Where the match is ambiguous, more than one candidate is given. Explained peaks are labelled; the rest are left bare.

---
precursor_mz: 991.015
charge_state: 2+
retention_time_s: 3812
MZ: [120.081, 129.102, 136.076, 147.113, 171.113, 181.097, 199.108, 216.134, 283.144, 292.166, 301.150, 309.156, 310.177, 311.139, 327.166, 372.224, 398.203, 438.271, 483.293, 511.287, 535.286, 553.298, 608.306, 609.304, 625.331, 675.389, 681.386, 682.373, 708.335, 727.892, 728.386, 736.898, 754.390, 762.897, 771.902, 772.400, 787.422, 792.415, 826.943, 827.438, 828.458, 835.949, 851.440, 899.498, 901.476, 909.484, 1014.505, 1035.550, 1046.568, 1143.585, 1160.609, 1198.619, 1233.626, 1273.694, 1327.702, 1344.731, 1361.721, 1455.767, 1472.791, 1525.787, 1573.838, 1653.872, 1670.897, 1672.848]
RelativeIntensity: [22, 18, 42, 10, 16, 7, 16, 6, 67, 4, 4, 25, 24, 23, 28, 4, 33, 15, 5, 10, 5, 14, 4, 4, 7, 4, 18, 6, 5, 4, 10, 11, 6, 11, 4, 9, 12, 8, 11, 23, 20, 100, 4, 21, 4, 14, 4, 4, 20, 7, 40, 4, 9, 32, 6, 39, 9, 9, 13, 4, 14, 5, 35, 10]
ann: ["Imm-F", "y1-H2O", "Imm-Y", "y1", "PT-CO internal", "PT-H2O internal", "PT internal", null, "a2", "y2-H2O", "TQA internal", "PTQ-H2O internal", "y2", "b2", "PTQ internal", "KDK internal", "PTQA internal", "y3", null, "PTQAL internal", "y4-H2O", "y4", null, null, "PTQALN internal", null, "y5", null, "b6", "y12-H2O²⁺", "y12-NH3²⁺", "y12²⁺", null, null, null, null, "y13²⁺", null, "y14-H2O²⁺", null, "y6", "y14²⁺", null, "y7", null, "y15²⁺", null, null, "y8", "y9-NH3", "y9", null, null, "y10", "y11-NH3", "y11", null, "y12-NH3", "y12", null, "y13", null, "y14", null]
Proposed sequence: YFPTQALNFAFKDKYK
Probability: 99%
Close rivals: none close
Molecular formula: C97H137N21O24 | Theoretical neutral mass: 1980.0145 Da | Matched intensity: 85% | Cleavages seen: 15 of 15

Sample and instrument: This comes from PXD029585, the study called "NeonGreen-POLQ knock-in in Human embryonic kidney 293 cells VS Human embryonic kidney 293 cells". Source species: Homo sapiens. Sample details: strain: HEK-293T; material: nuclear extract; extract: mNeonGreen-Trap immunoprecipitation. Cleavage enzyme: trypsin. Mass spectrometer: Orbitrap Exploris 480. Fragmentation method: HCD.